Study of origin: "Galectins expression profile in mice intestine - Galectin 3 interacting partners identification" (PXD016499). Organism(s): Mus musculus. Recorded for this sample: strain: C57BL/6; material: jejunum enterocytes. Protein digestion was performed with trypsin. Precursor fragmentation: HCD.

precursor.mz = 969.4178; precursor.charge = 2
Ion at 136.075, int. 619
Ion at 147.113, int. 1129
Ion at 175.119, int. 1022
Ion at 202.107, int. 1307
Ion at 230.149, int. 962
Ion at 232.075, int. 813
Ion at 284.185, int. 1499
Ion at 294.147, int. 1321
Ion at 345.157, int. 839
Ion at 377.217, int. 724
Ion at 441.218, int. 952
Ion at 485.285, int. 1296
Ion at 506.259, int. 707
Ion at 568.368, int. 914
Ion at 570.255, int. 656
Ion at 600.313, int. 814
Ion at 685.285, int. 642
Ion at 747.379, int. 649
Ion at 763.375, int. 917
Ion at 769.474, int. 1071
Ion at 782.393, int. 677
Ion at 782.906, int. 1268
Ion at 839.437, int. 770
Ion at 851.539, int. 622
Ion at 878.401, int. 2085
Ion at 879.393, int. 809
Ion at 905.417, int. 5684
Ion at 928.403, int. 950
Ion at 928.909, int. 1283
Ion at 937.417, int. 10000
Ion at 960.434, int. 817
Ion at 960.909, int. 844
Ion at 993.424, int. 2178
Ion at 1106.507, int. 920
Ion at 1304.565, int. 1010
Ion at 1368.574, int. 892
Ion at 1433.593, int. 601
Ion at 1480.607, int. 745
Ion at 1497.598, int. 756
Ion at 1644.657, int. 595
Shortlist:
1. DRSQLYDDLM[+15.9949]DEFM[+15.9949]K	99%
Formula: C81H124N20O31S2; Error: +1.4 ppm; Matched intensity: 60%; Species: Mus musculus; Neutral mass: 1936.821 Da
Peak annotations:
* 937.417 = prec-CH4SO(2+)
* 993.424 = b8
* 878.401 = b7
* 294.147 = y2
* 485.285 = internal-RSQL
* 147.113 = y1
* 1304.565 = b11-CH4SO
* 230.149 = y2-CH4SO
* 441.218 = y3
* 1106.507 = b9
* 763.375 = b6
* 1368.574 = b11
* 960.909 = prec-NH3(2+)
* 600.313 = b5
* 1497.598 = b12
* 1480.607 = b12-NH3
* 377.217 = y3-CH4SO
* 506.259 = y4-CH4SO
* 570.255 = y4
* 685.285 = y5
* 136.075 = Y immonium
* 1433.593 = y11-H2O
* 1644.657 = b13